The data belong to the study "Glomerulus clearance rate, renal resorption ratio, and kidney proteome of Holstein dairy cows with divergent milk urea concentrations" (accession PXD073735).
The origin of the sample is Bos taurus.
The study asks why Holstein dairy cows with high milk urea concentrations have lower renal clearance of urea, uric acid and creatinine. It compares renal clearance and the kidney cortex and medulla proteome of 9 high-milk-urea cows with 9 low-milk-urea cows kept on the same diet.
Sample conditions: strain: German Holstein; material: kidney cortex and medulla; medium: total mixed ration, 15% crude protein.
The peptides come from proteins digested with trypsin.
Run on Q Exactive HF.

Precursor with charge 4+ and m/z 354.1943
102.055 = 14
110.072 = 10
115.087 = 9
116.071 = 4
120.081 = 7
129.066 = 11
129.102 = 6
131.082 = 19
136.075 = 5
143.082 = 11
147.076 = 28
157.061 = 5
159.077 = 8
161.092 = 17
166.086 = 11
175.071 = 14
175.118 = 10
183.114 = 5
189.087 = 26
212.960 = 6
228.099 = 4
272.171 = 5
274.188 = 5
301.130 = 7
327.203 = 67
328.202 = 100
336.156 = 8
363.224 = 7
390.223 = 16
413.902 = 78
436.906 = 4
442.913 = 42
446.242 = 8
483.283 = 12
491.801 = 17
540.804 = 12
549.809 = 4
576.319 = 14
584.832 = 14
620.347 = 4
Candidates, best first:
1. SSAADTRPTVRPR | 0.99
Mods: none; Molecular formula: C57H100N22O20; Monoisotopic mass: 1412.7484 Da; Precursor error: -0.2 ppm; Cleavages seen: 7 of 12; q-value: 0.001; Measured neutral mass: 1412.748 Da; Order not shown by the fragments: A4-D5, T6-R7, P8-R11
Explained peaks: 175.12 (y1), 272.17 (y2), 363.22 (y6 2+), 491.80 (y8 2+), 328.20 (y8 3+), 584.83 (y10 2+), 390.22 (y10 3+), 620.35 (y11 2+), 413.90 (y11 3+), 442.91 (y12 3+), 175.07 (b2), 483.28 (y8-NH3 2+), 540.80 (y9-NH3 2+), 576.32 (y10-NH3 2+), 157.06 (b2-H2O), 228.10 (b3-H2O), 336.16 (b7-H2O 2+), 147.08 (a2), 115.09 (AA-CO internal), 131.08 (SA-CO internal), 143.08 (AA internal), 159.08 (SA internal)